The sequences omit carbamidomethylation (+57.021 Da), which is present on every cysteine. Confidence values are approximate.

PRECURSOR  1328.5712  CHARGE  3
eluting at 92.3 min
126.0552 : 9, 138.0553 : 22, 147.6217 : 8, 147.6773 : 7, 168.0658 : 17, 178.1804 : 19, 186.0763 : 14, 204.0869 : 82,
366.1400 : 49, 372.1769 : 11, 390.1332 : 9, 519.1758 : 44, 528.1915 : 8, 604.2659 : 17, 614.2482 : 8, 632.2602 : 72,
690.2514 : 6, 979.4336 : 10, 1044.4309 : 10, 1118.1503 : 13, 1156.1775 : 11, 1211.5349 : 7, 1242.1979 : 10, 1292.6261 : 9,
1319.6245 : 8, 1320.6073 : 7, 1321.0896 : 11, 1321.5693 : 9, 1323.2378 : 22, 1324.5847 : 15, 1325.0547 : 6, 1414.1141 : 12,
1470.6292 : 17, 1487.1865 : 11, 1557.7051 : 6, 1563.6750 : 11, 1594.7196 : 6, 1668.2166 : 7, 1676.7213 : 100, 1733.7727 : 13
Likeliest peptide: unidentified
Neutral mass: 3982.692 Da

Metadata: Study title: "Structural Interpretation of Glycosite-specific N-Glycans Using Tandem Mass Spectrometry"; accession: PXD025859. Sample details: organism: Mus musculus; material: brain; treatment: sialidase. Protein cleavage by trypsin. Instrument: Orbitrap Fusion Lumos; fragmentation: HCD.